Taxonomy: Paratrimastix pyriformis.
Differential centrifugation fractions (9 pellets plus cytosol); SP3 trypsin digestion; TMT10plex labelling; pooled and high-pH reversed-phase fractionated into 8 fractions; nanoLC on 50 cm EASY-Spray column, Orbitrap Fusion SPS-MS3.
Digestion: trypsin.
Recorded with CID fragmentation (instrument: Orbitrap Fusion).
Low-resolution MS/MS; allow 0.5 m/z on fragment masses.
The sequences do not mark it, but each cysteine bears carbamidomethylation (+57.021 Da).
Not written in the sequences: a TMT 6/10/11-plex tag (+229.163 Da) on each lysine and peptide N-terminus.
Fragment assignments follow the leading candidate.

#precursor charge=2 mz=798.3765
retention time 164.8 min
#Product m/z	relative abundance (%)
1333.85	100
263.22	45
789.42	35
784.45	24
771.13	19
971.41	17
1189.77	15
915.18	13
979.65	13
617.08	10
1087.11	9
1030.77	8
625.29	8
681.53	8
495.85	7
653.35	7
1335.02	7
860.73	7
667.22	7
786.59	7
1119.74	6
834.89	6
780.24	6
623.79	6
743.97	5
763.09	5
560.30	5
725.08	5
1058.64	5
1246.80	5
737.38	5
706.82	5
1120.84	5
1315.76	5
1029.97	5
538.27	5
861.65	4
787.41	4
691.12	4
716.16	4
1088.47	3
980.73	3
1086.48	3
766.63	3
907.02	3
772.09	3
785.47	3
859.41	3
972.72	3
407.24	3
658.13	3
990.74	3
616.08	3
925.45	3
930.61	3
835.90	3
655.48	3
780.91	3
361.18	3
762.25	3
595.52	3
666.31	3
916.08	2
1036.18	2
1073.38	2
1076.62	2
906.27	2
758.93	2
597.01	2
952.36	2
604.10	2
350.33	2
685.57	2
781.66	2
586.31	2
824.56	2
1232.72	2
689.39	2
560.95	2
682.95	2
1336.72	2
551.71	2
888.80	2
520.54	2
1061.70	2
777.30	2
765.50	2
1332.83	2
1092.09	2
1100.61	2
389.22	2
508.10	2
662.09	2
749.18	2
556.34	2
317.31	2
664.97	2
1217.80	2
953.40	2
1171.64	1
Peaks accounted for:
- y2 +PF, 263.22
- y4 +GS, 407.24
- y5 +M, 538.27
- y6 +S, 625.29
- y8 +SF, 859.41
- y9 +A, 930.61
- y11 +GT, 1088.47
- b1 +M, 361.18
- b4 +FGT, 666.31
- b5 +A, 737.38
- b7 +SF, 971.41
- b8 +S, 1058.64
- b9 +M, 1189.77
- b10 +G, 1246.80
- b11 +S, 1333.85
- b11-H2O, 1315.76
- p-H2O^2, 789.42
- b11+i, 1335.02
Peptide call: MFGTASFSMGSPF
Est. probability: 0.99
Modified residues: only the fixed ones
Elemental formula: C70[13C]4H107N14[15N]O20S2
Theoretical neutral mass: 1594.7363 Da
Precursor mass error: +1.4 ppm
Share of listed intensity explained: 45%
Cleavages seen: 9 of 12
Source protein: Uncharacterized protein (PAPYR_6931, A0ABQ8UEA1)
Residues: 205-217
Species: Paratrimastix pyriformis
Observed mass: 1594.738 Da
Specificity: one end was not made by the enzyme
Stretches of unproven order: G3-T4, S6-F7, P12-F13